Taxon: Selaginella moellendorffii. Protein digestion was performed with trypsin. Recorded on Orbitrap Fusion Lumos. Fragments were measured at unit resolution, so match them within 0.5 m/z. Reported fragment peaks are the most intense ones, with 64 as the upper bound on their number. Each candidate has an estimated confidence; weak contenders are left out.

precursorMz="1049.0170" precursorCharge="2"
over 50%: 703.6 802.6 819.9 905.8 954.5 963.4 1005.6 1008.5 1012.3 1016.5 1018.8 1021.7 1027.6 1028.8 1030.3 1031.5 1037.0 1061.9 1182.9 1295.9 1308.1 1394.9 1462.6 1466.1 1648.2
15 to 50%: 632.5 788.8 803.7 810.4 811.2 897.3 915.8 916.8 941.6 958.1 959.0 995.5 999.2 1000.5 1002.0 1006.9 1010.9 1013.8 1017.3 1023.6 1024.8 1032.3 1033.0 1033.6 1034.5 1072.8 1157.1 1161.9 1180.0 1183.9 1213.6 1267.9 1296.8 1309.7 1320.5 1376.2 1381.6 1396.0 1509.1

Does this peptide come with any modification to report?
No modification to report.

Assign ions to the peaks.
632.5 [y6], 802.6 [y8], 915.8 [y9], 1028.8 [y10], 1157.1 [y11], 1509.1 [y15], 819.9 [y16 2+], 905.8 [y18 2+], 963.4 [y19 2+], 941.6 [b10], 1182.9 [b12], 1295.9 [b13], 1466.1 [b15], 1010.9 [y10-H2O], 703.6 [y7 or b8], 1394.9 [y13 or b14], 803.7 [y8 M+1], 1183.9 [b12 M+1], 1296.8 [b13 M+1]

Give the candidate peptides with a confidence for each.
TADGDEGGTHQLIVASINNGK
Reliability: 99%

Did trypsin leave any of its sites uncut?
No, none.

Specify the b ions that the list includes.
b10, b12, b13 and b15.

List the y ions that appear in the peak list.
y6, y8, y9, y10, y11, y15, y16, y18 and y19.